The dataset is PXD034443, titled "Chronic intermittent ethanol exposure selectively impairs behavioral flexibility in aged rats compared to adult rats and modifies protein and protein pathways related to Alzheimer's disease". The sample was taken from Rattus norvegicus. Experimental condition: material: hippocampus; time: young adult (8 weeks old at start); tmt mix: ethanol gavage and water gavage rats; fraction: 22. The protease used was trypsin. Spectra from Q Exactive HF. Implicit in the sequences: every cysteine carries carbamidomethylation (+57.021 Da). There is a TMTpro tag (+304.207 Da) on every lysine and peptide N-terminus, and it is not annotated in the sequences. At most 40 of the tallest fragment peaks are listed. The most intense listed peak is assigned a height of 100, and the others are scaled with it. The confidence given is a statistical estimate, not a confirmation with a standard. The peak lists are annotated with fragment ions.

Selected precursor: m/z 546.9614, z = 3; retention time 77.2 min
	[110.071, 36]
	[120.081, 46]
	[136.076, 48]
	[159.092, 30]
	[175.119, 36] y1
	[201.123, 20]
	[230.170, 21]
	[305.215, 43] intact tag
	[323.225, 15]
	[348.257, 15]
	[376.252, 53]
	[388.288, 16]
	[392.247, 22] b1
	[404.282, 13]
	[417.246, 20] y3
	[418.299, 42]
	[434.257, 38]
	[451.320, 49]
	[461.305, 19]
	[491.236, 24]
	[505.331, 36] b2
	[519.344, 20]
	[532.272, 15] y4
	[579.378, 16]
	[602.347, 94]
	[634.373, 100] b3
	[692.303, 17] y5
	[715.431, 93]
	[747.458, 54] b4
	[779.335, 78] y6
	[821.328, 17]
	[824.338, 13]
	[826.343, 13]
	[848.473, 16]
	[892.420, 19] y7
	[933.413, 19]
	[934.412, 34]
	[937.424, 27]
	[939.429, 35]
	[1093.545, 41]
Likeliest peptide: SLELLSCDLER
Confidence in the match: 0.99
Molecular formula: C63[13C]7H120N16[15N]2O24S
Explained intensity: 32%
Bonds covered: 9 of 10
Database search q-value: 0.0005
Protein: RCG37902 (Lrrc8b, A6K5Q4)
Protein positions: 589-599
Taxon: Rattus norvegicus
Order not shown by the fragments: L9-E10